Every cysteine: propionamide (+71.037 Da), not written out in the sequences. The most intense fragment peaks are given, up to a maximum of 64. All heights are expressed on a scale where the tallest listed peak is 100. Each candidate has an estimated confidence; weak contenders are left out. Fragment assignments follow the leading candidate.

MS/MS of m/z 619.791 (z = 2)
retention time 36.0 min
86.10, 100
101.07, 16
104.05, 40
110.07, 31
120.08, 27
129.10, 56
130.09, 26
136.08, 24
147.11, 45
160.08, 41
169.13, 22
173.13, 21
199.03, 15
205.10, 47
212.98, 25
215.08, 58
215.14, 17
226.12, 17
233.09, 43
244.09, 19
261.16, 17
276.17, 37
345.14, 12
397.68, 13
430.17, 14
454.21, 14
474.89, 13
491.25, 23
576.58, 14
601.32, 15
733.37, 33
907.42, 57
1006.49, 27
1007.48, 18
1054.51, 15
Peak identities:
imm L/I	86.10
b2-H2O	215.08
y7	907.42
y1-H2O	129.10
a2	205.10
y1	147.11
b2	233.09
imm M	104.05
y6	733.37
y8	1006.49
y1-NH3	130.09
y4	491.25
EN internal	244.09
y2	261.16
y7^2	454.21
TEN internal	345.14
Peptide: MTVCLETENK
How sure: 99%
Theoretical neutral mass: 1237.5683 Da | Explained intensity: 61% | Backbone bonds with an ion: 6 of 9 | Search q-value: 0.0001 | Protein match: Biliverdin reductase A (BLVRA, A0AAA9T1Q1) | Position in protein: 225-234 | Precursor neutral mass: 1237.567 Da | Residues the ladder does not order: M1-T2, L5-E6, T7-E8

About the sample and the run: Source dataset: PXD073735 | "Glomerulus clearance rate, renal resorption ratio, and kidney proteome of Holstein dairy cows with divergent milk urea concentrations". Sample from Bos taurus. Recorded for this sample: strain: German Holstein; material: kidney cortex and medulla; medium: total mixed ration, 15% crude protein. Proteins were proteolysed with trypsin. Instrument | Q Exactive HF.